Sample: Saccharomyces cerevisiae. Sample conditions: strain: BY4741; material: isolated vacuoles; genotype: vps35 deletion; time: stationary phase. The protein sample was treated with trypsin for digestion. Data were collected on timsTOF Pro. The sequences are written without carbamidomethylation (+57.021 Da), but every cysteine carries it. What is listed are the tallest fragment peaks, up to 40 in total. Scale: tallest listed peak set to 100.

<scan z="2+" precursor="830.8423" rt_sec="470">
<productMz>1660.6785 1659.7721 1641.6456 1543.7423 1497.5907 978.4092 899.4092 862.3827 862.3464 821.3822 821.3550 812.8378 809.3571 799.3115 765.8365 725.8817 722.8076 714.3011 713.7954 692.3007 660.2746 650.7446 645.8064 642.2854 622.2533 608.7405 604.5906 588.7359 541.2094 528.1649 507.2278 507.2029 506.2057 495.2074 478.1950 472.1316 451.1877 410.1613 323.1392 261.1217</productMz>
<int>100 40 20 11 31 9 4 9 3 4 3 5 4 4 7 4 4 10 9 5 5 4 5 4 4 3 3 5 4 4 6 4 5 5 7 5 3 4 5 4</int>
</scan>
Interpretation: YASSSSTDIENDDEK
Confidence: high
Modifications: none
Error: -2.8 ppm
Intensity explained: 46%
Protein match: DNA damage response protein kinase DUN1 (DUN1, P39009)
Residues: 137-151
Taxon: Saccharomyces cerevisiae
Precursor neutral mass: 1659.670 Da
Labelled peaks: b5-H2O = 478.1950, y4 = 506.2057, y13++ = 713.7954, y13++ 13C = 714.3011, b8 = 799.3115, y7 = 862.3827, y14 = 1497.5907, precursor = 1660.6785